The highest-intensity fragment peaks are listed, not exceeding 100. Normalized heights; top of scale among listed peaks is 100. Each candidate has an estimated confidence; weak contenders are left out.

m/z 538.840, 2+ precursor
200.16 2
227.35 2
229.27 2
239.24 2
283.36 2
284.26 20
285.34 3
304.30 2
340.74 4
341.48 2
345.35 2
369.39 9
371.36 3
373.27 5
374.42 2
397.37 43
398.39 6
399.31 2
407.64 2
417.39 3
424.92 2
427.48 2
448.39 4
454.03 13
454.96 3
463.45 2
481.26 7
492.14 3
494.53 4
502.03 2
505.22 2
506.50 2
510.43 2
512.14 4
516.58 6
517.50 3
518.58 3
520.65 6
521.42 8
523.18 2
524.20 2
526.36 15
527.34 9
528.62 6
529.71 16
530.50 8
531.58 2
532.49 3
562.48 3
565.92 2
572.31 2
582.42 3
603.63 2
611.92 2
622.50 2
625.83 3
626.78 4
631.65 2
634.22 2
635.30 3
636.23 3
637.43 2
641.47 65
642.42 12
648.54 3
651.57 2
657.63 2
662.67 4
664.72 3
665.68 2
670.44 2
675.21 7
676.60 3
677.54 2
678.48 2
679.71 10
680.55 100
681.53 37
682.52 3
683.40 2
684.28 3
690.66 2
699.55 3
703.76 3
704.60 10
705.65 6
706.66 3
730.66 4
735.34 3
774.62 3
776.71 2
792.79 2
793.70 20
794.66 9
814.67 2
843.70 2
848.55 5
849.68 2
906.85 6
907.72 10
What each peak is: 373.27: y3+; 680.55: y6+; 793.70: y7+; 454.03: y8++; 284.26: b3+; 397.37: b4+; 494.53: b5+; 704.60: b7+; 369.39: a4+; 529.71: parent-H2O++; 398.39: b4+ iso1; 681.53: y6+ iso1; 794.66: y7+ iso1
Match: GIIIPPLPEK
Conf.: confident, 98%
PTMs: none
Molecular formula: C52H89N11O13
Theoretical neutral mass: 1075.6641 Da
Explained intensity: 45%
Bonds covered: 5 of 9
Stretches of unproven order: G1-I2, P6-L7, P8-K10

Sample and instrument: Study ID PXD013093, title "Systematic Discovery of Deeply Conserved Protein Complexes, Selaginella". The origin of the sample is Selaginella moellendorffii. Sample details: run type: fraction series; material: green tissue; extract: native protein extract, size exclusion chromatography; fraction: SEC fraction 23. Peptides were produced with trypsin as the protease. The instrument was Orbitrap Fusion Lumos. Fragments were measured at unit resolution, so match them within 0.5 m/z.